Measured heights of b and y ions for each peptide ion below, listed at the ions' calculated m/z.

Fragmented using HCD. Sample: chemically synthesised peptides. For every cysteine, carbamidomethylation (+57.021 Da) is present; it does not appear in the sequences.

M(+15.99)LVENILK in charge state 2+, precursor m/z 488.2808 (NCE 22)
{147.113, 1800} "y1"
{260.197, 1000} "y2"
{261.127, 4099} "b2"
{358.221, 400} "y6++"
{360.195, 3200} "b3"
{373.281, 200} "y3"
{487.324, 1000} "y4"
{489.238, 200} "b4"
{603.281, 200} "b5"
{616.366, 5400} "y5"
{715.435, 9999} "y6"
{828.519, 1200} "y7"

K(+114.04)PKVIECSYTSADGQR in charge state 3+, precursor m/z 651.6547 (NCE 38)
{175.119, 3000} "y1"
{360.199, 9398} "y3"
{468.293, 700} "b3"
{475.226, 2900} "y4"
{546.263, 3701} "y5"
{567.361, 3200} "b4"
{633.295, 9301} "y6"
{680.445, 1400} "b5"
{734.343, 9999} "y7"
{809.488, 2099} "b6"
{897.406, 2800} "y8"
{969.519, 900} "b7"
{984.438, 1899} "y9"
{1056.551, 1700} "b8"

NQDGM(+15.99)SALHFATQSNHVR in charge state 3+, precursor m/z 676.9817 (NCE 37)
{175.119, 3601} "y1"
{243.109, 1700} "b2"
{274.187, 600} "y2"
{411.246, 700} "y3"
{525.289, 800} "y4"
{598.800, 4699} "y10++"
{612.321, 2700} "y5"
{655.342, 1400} "y11++"
{734.376, 800} "y13++"
{740.380, 2099} "y6"
{836.405, 1100} "y15++"
{841.427, 5400} "y7"
{893.918, 700} "y16++"
{912.465, 7201} "y8"
{1059.533, 9999} "y9"
{1196.592, 4199} "y10"

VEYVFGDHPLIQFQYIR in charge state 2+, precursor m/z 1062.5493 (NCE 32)
{175.119, 1600} "y1"
{229.118, 4899} "b2"
{288.203, 400} "y2"
{392.182, 6601} "b3"
{451.266, 700} "y3"
{491.250, 1400} "b4"
{579.325, 500} "y4"
{589.340, 700} "y9++"
{638.318, 400} "b5"
{657.870, 1200} "y10++"
{695.340, 100} "b6"
{715.383, 200} "y11++"
{726.393, 1300} "y5"
{743.894, 900} "y12++"
{810.367, 500} "b7"
{817.428, 2199} "y13++"
{837.420, 200} "b14++"
{854.452, 2400} "y6"
{866.962, 1100} "y14++"
{947.426, 1999} "b8"
{948.494, 1800} "y15++"
{967.536, 1400} "y7"
{1013.015, 400} "y16++"
{1044.479, 300} "b9"
{1080.620, 800} "y8"
{1157.563, 500} "b10"
{1177.673, 9999} "y9"
{1270.647, 500} "b11"
{1314.732, 2500} "y10"
{1398.705, 300} "b12"
{1429.759, 600} "y11"
{1486.780, 1800} "y12"
{1545.774, 100} "b13"
{1633.849, 1600} "y13"
{1673.832, 100} "b14"
{1732.917, 200} "y14"

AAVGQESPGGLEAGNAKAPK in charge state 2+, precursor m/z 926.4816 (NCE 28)
{143.081, 300} "b2"
{147.113, 300} "y1"
{242.150, 700} "b3"
{244.166, 3601} "y2"
{299.171, 500} "b4"
{315.203, 2099} "y3"
{427.230, 900} "b5"
{443.298, 600} "y4"
{514.335, 400} "y5"
{556.273, 1800} "b6"
{605.333, 1200} "y13++"
{628.378, 300} "y6"
{643.305, 2199} "b7"
{648.849, 1000} "y14++"
{685.399, 900} "y7"
{713.370, 500} "y15++"
{740.357, 200} "b8"
{756.436, 1300} "y8"
{769.384, 300} "b17++"
{777.400, 600} "y16++"
{797.379, 700} "b9"
{804.902, 500} "b18++"
{805.910, 4499} "y17++"
{853.429, 100} "b19++"
{854.400, 300} "b10"
{855.444, 4099} "y18++"
{885.479, 1100} "y9"
{890.963, 600} "y19++"
{967.484, 700} "b11"
{998.563, 600} "y10"
{1055.584, 600} "y11"
{1096.527, 500} "b12"
{1112.606, 1000} "y12"
{1167.564, 200} "b13"
{1209.659, 9999} "y13"
{1296.691, 3999} "y14"
{1338.628, 100} "b15"
{1409.666, 200} "b16"
{1425.733, 1500} "y15"
{1537.760, 300} "b17"
{1608.798, 800} "b18"
{1610.813, 200} "y17"

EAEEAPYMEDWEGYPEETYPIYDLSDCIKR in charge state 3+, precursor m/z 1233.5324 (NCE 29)
{175.119, 1817} "y1"
{201.087, 4675} "b2"
{303.214, 649} "y2"
{330.130, 7919} "b3"
{389.697, 130} "y6++"
{416.298, 260} "y3"
{446.239, 649} "y7++"
{459.172, 2597} "b4"
{503.753, 390} "y8++"
{530.209, 3896} "b5"
{576.329, 2727} "y4"
{585.285, 2077} "y9++"
{627.262, 519} "b6"
{641.827, 260} "y10++"
{690.353, 9481} "y11++"
{691.356, 2986} "y5"
{771.885, 2077} "y12++"
{778.388, 2337} "y6"
{790.325, 779} "b7"
{886.930, 909} "y14++"
{891.472, 3376} "y7"
{921.366, 779} "b8"
{999.977, 8310} "y16++"
{1006.499, 2856} "y8"
{1050.408, 519} "b9"
{1081.509, 1299} "y17++"
{1110.020, 2208} "y18++"
{1169.562, 3635} "y9"
{1174.541, 779} "y19++"
{1267.581, 1817} "y20++"
{1282.646, 779} "y10"
{1325.094, 1169} "y21++"
{1351.515, 260} "b11"
{1379.699, 9999} "y11"
{1389.616, 1169} "y22++"
{1455.136, 1039} "y23++"
{1480.557, 390} "b12"
{1536.667, 519} "y24++"
{1542.762, 1559} "y12"
{1585.194, 7270} "y25++"
{1620.712, 779} "y26++"
{1643.810, 909} "y13"
{1685.234, 260} "y27++"
{1700.642, 519} "b14"
{1998.948, 1688} "y16"

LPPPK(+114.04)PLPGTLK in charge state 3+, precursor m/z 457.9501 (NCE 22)
{147.113, 100} "y1"
{211.144, 3100} "b2"
{258.163, 1899} "y5++"
{308.197, 300} "b3"
{324.197, 3401} "b5++"
{363.231, 900} "y7++"
{372.724, 2199} "b6++"
{405.250, 100} "b4"
{418.266, 300} "y4"
{429.266, 3798} "b7++"
{477.792, 100} "b8++"
{484.300, 200} "y8++"
{515.319, 8500} "y5"
{532.827, 600} "y9++"
{581.353, 9999} "y10++"
{628.403, 300} "y6"
{629.880, 1800} "y11++"
{647.388, 2500} "b5"
{725.456, 4399} "y7"
{744.440, 200} "b6"
{857.524, 600} "b7"